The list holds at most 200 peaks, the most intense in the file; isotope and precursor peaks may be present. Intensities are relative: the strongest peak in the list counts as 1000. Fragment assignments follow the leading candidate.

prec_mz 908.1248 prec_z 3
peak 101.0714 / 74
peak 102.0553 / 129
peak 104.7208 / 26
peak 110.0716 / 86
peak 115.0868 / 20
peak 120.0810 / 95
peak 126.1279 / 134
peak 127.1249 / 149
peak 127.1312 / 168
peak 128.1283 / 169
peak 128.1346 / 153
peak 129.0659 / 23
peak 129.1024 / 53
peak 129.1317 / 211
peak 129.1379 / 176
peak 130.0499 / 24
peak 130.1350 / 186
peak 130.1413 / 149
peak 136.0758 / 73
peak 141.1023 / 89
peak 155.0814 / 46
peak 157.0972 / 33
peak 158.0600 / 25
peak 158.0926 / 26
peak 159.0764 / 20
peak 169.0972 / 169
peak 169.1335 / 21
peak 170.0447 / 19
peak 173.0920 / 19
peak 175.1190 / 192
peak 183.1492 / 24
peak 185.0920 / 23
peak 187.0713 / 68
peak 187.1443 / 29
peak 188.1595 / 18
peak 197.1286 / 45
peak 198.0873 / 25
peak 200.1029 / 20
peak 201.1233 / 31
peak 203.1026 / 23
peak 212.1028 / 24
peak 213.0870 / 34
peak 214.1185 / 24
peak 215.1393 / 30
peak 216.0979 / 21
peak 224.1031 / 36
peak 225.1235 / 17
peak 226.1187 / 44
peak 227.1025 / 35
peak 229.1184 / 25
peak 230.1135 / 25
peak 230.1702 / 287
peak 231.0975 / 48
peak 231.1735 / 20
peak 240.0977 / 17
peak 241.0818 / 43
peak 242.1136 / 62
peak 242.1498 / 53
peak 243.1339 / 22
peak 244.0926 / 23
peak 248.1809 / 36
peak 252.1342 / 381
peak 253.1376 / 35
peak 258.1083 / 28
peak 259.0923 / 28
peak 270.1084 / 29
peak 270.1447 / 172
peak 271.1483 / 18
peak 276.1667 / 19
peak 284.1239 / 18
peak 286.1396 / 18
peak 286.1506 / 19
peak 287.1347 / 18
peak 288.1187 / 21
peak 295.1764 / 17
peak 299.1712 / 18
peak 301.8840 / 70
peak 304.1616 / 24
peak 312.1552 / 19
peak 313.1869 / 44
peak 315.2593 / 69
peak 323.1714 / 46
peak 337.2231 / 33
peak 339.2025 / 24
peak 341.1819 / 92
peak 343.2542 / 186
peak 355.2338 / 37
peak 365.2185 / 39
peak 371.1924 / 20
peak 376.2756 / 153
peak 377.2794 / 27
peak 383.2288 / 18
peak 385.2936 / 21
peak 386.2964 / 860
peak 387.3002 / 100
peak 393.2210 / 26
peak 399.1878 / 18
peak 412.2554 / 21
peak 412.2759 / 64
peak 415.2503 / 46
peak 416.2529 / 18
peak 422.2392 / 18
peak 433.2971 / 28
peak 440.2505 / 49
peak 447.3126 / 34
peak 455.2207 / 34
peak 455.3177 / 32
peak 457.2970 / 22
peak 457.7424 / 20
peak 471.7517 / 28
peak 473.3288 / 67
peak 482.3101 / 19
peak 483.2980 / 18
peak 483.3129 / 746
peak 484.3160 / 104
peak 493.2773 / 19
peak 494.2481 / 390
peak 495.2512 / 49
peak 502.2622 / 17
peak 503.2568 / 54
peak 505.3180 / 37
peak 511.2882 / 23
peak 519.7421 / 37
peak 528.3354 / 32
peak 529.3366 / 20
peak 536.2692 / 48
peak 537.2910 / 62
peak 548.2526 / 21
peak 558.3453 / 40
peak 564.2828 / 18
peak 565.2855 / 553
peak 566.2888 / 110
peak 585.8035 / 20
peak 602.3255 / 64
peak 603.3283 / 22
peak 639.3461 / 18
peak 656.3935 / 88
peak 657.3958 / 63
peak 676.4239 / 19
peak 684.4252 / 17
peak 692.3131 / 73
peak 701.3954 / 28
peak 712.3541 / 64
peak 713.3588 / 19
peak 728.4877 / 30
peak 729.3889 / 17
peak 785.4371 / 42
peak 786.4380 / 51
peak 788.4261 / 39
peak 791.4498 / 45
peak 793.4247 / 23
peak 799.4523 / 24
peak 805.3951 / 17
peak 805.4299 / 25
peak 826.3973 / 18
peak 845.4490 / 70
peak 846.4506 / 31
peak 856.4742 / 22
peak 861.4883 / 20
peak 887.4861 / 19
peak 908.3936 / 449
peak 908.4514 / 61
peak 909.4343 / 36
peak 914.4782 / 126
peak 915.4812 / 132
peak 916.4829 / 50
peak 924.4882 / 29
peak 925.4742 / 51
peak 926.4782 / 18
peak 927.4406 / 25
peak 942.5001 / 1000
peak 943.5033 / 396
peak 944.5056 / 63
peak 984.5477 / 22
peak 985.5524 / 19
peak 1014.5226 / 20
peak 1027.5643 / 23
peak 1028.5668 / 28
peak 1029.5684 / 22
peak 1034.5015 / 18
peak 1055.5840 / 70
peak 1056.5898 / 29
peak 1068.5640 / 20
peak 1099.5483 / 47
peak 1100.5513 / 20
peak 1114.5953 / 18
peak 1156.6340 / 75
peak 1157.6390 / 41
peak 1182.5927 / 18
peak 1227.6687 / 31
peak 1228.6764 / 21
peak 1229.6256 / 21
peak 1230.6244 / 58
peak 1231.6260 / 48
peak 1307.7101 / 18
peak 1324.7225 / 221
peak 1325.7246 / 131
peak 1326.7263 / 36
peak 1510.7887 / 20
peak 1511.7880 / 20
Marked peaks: 175.1190 is y1, 304.1616 is y2, 503.2568 is y4, 252.1342 is y4++, 602.3255 is y5, 701.3954 is y6, 788.4261 is y7, 845.4490 is y8, 942.5001 is y9, 471.7517 is y9++, 1055.5840 is y10, 1156.6340 is y11, 1227.6687 is y12, 1324.7225 is y13, 1510.7887 is y15, 805.4299 is y16++, 343.2542 is b1, 494.2481 is b2, 565.2855 is b3, 712.3541 is b4, 826.3973 is b5, 927.4406 is b6, 158.0926 is y1-NH3, 286.1506 is y2-H2O, 287.1347 is y2-NH3, 924.4882 is y9-H2O, 925.4742 is y9-NH3, 315.2593 is a1, 537.2910 is a3, 129.1024 is internal GV-CO, 141.1023 is internal PA-CO, 155.0814 is internal PG, 157.0972 is internal GV, 159.0764 is internal EG-CO, 169.0972 is internal PA, 173.0920 is internal AT, 187.0713 is internal EG, 187.1443 is internal TI-CO, 197.1286 is internal TI-H2O, 198.0873 is internal NT-H2O, 200.1029 is internal AQ, 203.1026 is internal TE-CO, 213.0870 is internal TE-H2O, 214.1185 is internal GVG, 215.1393 is internal TI, 216.0979 is internal NT, 224.1031 is internal PGS-H2O, 227.1025 is internal EP, 230.1135 is internal QE-CO, 231.0975 is internal TE, 240.0977 is internal QE-H2O, 242.1136 is internal PGS, 258.1083 is internal QE, 270.1084 is internal TEG-H2O, 270.1447 is internal PAT, 284.1239 is internal GEP, 286.1396 is internal EGV, 288.1187 is internal TEG, 299.1712 is internal VAQ, 341.1819 is internal PGSV, 383.2288 is internal PATI, 399.1878 is internal EPAT, 440.2505 is internal PGSVV, 511.2882 is internal PGSVVA, 101.0714 is Imm-Q, 102.0553 is Imm-E, 120.0810 is Imm-F, 230.1702 is whole tag, 126.1279 is tag reporter, 127.1249 is tag reporter, 127.1312 is tag reporter, 128.1283 is tag reporter, 128.1346 is tag reporter, 129.1317 is tag reporter, 129.1379 is tag reporter, 130.1350 is tag reporter, 130.1413 is tag reporter, 231.1735 is whole tag isotope, 271.1483 is internal PAT isotope, 495.2512 is b2 isotope, 566.2888 is b3 isotope, 603.3283 is y5 isotope, 713.3588 is b4 isotope, 846.4506 is y8 isotope, 926.4782 is y9-NH3 isotope, 943.5033 is y9 isotope, 944.5056 is y9 2nd isotope, 1056.5898 is y10 isotope, 1157.6390 is y11 isotope, 1228.6764 is y12 isotope, 1325.7246 is y13 isotope, 1326.7263 is y13 2nd isotope, 1511.7880 is y15 isotope
First choice: [TMT6plex]-IC[Trioxidation]AFNTEGVGEPATIPGSVVAQER - probable, 90%
Modifications: a TMT 6/10/11-plex tag on the N-terminus and trioxidation on C2
Chemical formula: C113[13C]4H189N30[15N]O41S
Monoisotopic mass: 2721.3482 Da
Explained intensity: 59%
Bond coverage: 20 of 23
From protein: Titin (Ttn, A2ASS6)
Position in protein: 26867-26890
Taxon: Mus musculus

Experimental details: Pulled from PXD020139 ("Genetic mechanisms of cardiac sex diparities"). Sample from Mus musculus. The study examines sex differences in mouse heart proteomes across the genetically diverse Collaborative Cross founder strains, in four core genotypes mice separating hormonal from chromosomal effects, and in embryonic day 9.5 hearts. Adult hearts were quantified with TMT 10-plex sets mixing sexes and strains or genotypes; embryonic hearts were analysed label-free. The sample: material: heart; mixed conditions: sexes and strains or genotypes in one TMT set; fraction: 3. Proteins were digested with trypsin. How were the spectra acquired? On Q Exactive HF, using HCD.